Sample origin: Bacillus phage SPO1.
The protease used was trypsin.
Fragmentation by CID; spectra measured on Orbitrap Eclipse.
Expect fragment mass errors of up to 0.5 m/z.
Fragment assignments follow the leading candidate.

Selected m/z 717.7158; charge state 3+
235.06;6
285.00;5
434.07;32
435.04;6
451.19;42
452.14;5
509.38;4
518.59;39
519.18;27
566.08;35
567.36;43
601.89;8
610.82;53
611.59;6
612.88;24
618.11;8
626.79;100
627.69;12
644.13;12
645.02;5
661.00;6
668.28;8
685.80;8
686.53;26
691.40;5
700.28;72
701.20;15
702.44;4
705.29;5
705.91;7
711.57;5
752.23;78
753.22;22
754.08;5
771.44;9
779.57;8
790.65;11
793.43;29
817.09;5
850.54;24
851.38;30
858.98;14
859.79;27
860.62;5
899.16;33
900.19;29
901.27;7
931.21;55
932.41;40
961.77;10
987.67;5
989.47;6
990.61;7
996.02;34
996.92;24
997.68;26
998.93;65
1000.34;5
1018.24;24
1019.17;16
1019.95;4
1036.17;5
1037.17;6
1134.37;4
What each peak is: 451.19 y1; 566.08 y2; 752.23 y3; 899.16 y4; 1036.17 y5; 518.59 y5²⁺; 567.36 y6²⁺; 610.82 y7²⁺; 668.28 y8²⁺; 859.79 y12²⁺; 434.07 b1; 644.13 b3; 931.21 b6; 1018.24 b7; 626.79 b9²⁺; 700.28 b10²⁺; 793.43 b11²⁺; 851.38 b12²⁺; 1000.34 b7-H2O; 711.57 precursor-H2O³⁺; 435.04 b1+i; 452.14 y1+i; 645.02 b3+i; 753.22 y3+i; 1019.17 b7+i
ID: (tmtpro)-EPITADSPHFWDK(tmtpro) - 99%
Calculated mass: 2150.1293 Da
Matched intensity: 60%
Bond coverage: 10 of 12
Measured neutral mass: 2150.126 Da
Stretches of unproven order: P2-I3, T4-A5